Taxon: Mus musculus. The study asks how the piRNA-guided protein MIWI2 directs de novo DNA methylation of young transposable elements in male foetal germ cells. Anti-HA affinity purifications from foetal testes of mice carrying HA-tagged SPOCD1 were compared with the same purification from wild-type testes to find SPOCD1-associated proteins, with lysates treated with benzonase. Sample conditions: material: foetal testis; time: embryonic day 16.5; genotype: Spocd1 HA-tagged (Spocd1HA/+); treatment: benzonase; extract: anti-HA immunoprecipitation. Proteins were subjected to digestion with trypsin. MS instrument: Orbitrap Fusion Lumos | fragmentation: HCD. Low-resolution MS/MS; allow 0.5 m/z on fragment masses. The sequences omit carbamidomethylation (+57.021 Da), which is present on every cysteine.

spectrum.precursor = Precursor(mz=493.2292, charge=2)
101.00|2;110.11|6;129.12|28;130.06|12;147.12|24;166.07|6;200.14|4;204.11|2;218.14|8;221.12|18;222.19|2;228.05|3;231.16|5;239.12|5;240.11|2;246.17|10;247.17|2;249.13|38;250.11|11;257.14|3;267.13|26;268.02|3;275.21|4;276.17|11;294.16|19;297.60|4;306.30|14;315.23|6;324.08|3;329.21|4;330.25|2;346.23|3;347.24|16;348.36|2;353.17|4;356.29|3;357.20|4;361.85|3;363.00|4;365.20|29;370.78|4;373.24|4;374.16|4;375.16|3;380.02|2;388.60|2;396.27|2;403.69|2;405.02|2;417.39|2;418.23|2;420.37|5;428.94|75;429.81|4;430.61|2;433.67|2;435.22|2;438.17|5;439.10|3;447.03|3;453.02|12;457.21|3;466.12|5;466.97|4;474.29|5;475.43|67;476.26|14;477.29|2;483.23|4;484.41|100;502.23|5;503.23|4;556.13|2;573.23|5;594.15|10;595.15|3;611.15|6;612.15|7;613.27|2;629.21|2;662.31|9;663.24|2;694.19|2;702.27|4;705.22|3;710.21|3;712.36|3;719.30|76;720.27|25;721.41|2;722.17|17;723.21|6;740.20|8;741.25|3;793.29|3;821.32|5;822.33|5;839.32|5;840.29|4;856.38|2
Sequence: EHGCQQVK
Posterior probability: 0.99
Mods: only the fixed ones; Molecular formula: C39H64N14O14S; Intensity explained: 55%; Bond coverage: 7 of 7; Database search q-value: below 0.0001; Protein match: Protein-glutamine gamma-glutamyltransferase 2 (Tgm2, P21981); Residues whose order the peaks leave open: none
Fragment assignments:
parent-H2O++: 484.41
y6: 719.30
y7++: 428.94
b2-H2O: 249.13
y1-H2O: 129.12
b2: 267.13
y6 isotope: 720.27
y1: 147.12
b6-H2O: 722.17
y2: 246.17
b5-H2O: 594.15
y5: 662.31
b6: 740.20
b5: 612.15
imm. H: 110.11
b4-H2O: 466.12
b7: 839.32
b7-NH3: 822.33
y4: 502.23
a2: 239.12
b7-H2O: 821.32
y3-NH3: 357.20
y6-NH3: 702.27
y3: 374.16
b6 isotope: 741.25
b3: 324.08
y7: 856.38
y5 isotope: 663.24
b5 isotope: 613.27